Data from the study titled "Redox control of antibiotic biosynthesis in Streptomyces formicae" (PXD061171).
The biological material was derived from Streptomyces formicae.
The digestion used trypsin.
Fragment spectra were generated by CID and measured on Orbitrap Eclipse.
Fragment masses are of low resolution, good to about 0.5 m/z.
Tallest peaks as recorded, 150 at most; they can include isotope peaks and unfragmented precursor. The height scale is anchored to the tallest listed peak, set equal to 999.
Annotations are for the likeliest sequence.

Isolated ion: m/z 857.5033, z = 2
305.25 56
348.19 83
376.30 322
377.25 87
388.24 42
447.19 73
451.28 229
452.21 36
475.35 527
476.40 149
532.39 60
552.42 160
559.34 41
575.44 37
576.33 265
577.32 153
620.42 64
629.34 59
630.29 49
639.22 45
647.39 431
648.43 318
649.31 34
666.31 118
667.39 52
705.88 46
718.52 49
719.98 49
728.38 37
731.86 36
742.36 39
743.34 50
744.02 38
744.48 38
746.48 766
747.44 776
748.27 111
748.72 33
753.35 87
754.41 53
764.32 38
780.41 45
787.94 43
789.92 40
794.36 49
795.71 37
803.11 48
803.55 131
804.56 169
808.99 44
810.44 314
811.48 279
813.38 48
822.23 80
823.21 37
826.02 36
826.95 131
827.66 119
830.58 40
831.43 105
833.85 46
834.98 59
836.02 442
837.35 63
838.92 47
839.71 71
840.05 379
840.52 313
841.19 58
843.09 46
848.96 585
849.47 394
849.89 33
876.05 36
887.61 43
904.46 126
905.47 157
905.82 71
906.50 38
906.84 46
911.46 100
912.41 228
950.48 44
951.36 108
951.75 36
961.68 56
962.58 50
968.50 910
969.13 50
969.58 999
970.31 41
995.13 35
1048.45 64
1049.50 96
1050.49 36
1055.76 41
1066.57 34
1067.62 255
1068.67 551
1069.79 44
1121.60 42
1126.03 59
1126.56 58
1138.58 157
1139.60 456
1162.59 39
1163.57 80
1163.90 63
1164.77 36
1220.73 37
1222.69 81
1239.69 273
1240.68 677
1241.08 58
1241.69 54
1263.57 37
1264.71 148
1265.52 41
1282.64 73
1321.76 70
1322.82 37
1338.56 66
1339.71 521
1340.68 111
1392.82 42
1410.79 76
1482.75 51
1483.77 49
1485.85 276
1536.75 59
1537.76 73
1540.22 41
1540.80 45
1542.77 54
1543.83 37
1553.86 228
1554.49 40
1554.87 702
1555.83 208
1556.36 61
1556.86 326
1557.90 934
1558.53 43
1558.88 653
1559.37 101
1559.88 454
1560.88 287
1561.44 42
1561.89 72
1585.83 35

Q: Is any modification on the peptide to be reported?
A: Yes, the peptide bears a TMTpro tag on the N-terminus and a TMTpro tag on K12.

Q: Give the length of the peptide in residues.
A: 12 residues.

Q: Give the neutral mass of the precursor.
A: The value is 1712.992 Da, the product of (m/z − 1.00728) and 2.

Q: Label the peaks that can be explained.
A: 348.19 is a(1)+, 376.30 is b(1)+, 377.25 is b(1)+ 13C, 451.28 is y(1)+, 452.21 is y(1)+ 13C, 475.35 is b(2)+, 476.40 is b(2)+ 13C, 552.42 is y(2)+, 576.33 is b(3)+, 629.34 is b(4)-H2O+, 647.39 is b(4)+, 666.31 is y(3)+, 667.39 is y(3)+ 13C, 718.52 is a(5)+, 728.38 is b(5)-H2O+, 746.48 is b(5)+, 753.35 is y(4)+, 754.41 is y(4)+ 13C, 803.55 is b(6)+, 810.44 is y(5)+, 848.96 is p-H2O++, 849.47 is p-NH3++, 904.46 is b(7)+, 911.46 is y(6)+, 950.48 is y(7)-H2O+, 961.68 is b(8)+, 968.50 is y(7)+, 1049.50 is y(8)-H2O+, 1067.62 is y(8)+, 1121.60 is y(9)-NH3+, 1138.58 is y(9)+, 1162.59 is b(10)+, 1222.69 is y(10)-NH3+, 1239.69 is y(10)+, 1321.76 is y(11)-NH3+, 1322.82 is y(11)-NH3+ 13C

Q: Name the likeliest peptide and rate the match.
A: [TMTpro]-AVTAVGTGSNTK[TMTpro]
How sure: confident, 99%

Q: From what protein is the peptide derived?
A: ATP synthase gamma chain (atpG, A0A291QG19), residues 53 to 64.